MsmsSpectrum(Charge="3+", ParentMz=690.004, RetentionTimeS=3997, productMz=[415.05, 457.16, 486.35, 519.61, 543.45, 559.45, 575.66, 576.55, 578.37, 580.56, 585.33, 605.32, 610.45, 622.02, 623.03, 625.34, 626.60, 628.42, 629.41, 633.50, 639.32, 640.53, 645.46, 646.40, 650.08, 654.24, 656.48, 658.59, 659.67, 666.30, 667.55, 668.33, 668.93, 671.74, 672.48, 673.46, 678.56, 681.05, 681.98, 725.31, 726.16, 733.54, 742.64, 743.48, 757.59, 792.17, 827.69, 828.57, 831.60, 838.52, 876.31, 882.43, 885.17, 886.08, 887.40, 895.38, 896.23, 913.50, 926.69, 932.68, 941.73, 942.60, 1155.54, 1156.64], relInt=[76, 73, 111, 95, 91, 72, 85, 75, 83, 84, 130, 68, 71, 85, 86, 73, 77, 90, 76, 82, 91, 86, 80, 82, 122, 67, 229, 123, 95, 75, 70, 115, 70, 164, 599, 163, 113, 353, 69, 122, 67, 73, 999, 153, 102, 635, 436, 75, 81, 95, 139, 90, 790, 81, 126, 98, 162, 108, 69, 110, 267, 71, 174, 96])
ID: DALDAVTARPSFVSFDDNK 99%
Modified residues: none; Monoisotopic mass: 2066.9909 Da; Cleavages seen: 9 of 18; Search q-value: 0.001; Measured neutral mass: 2066.990 Da
Assignments: 457.16 = b9^2; 486.35 = b5 or y8^2; 578.37 = y10^2; 585.33 = b6; 623.03 = b12^2; 656.48 = y11^2; 668.33 = b7-H2O; 672.48 = b13^2; 725.31 = y6; 726.16 = y6 M+1; 733.54 = y13-H2O^2; 742.64 = y13^2; 792.17 = y14^2; 827.69 = y15^2; 885.17 = y16^2; 913.50 = b9; 932.68 = y17-H2O^2; 941.73 = y17^2; 1155.54 = y10; 1156.64 = y10 M+1

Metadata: Digestion: trypsin. Spectra from LTQ Orbitrap Velos, fragmentation method CID. Fragments were measured at unit resolution, so match them within 0.5 m/z.